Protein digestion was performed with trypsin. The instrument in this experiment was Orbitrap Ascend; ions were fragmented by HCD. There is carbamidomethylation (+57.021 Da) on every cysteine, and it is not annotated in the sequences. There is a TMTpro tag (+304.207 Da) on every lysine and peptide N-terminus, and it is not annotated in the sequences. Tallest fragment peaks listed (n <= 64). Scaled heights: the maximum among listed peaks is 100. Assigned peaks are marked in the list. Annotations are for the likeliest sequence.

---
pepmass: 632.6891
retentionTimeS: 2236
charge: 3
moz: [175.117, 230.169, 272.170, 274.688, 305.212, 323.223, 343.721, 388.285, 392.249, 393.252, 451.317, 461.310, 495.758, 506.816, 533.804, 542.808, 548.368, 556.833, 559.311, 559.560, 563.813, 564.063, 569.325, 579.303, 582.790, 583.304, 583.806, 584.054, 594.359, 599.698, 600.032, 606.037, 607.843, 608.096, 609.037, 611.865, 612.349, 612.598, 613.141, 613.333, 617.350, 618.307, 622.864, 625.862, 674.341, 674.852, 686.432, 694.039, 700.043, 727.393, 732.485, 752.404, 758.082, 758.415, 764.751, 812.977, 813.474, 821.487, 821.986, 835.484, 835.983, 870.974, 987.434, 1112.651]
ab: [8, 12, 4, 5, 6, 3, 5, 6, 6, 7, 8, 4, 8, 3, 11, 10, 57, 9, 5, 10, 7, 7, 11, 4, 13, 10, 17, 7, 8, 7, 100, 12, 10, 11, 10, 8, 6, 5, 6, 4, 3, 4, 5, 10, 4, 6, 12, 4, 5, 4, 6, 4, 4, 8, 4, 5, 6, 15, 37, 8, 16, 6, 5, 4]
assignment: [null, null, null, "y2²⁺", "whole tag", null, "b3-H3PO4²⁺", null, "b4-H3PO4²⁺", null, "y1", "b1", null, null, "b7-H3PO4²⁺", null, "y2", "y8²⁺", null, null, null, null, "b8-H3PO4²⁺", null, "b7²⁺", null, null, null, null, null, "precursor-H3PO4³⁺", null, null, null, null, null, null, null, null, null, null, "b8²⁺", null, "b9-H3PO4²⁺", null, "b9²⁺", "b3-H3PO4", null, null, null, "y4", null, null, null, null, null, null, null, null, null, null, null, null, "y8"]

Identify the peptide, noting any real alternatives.
- RRS[Phospho]PPADAIPK (99%)

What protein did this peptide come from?
Regulator of chromosome condensation (RCC1, P18754, Homo sapiens), residues 9 to 19.

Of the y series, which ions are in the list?
y1, y2, y4 and y8.